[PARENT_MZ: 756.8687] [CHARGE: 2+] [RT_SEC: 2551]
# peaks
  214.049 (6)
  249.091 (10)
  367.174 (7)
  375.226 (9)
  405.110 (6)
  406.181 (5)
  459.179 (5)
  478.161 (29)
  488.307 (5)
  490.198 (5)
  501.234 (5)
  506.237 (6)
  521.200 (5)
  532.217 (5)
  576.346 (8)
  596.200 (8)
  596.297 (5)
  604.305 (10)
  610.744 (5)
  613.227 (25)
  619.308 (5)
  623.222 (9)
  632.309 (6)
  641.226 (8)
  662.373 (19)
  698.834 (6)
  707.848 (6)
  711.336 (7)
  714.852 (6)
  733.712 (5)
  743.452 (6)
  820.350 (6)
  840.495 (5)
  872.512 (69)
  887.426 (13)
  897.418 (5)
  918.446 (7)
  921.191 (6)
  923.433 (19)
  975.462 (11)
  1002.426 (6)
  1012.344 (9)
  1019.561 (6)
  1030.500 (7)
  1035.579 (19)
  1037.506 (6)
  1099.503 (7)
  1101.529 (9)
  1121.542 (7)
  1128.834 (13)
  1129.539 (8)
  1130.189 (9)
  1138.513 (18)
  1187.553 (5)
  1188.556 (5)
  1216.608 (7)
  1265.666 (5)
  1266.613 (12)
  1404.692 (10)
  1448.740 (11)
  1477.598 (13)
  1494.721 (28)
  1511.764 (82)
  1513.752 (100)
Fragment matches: 375.226 (y3) | 488.307 (y4) | 662.373 (y6) | 872.512 (y8) | 1035.579 (y9) | 249.091 (b2) | 478.161 (b4) | 641.226 (b5) | 1138.513 (b10) | 623.222 (b5-18) | 613.227 (a5) | 490.198 (int. NDYP)
ID: TM(+15.99)NDYPLSSILDK 0.99
Mods: oxidation on M2 | Error: +3.4 ppm | Intensity explained: 28% | Cleavages seen: 6 of 12 | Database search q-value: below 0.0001 | Source protein: PRiA4b ORF-3-like protein (SAMN05444388_102497, A0A1M6WVB5) | Position in protein: 75-87 | Species: Flavobacterium johnsoniae

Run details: The sample originates from Flavobacterium johnsoniae. The enzyme used for digestion was trypsin. Spectrometer: timsTOF Pro.